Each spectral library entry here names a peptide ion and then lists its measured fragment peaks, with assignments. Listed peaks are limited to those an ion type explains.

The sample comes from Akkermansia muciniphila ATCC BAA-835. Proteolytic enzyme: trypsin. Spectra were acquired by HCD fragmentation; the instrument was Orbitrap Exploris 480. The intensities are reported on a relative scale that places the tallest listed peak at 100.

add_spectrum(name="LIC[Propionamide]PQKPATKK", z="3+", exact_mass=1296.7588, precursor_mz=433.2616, msms=[
    (101.07, 12, "immonium Q"),
    (129.10, 100, "y1-H2O"),
    (130.09, 27, "y1-NH3"),
    (147.11, 45, "y1"),
    (199.18, 73, "a2"),
    (354.21, 13, "int. PQK"),
    (400.17, 10, "int. C[Propionamide]PQ"),
    (449.28, 58, "y8^2"),
    (526.33, 10, "y5-H2O"),
    (527.30, 13, "y9-H2O^2"),
    (527.79, 29, "y9-NH3^2"),
    (536.30, 89, "y9^2"),
    (544.34, 54, "y5"),
    (592.85, 15, "y10^2"),
    (672.44, 17, "y6"),
    (897.55, 42, "y8")
])
Match confidence: probable

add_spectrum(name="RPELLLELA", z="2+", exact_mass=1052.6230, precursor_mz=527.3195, msms=[
    (102.06, 14, "immonium E"),
    (203.14, 16, "y2"),
    (215.14, 3, "int. EL-CO"),
    (225.12, 2, "int. EL-H2O"),
    (243.13, 5, "int. EL"),
    (254.16, 2, "b2"),
    (305.19, 2, "b5^2"),
    (314.17, 1, "y3-H2O"),
    (356.22, 1, "int. ELL"),
    (361.73, 3, "b6^2"),
    (383.20, 1, "b3"),
    (417.25, 4, "b7-H2O^2"),
    (426.25, 3, "b7^2"),
    (496.29, 5, "b4"),
    (581.38, 2, "a5"),
    (609.37, 30, "b5"),
    (694.46, 6, "a6"),
    (722.46, 32, "b6"),
    (823.51, 14, "a7"),
    (851.50, 100, "b7"),
    (936.59, 1, "a8"),
    (964.58, 4, "b8")
])
Match confidence: secure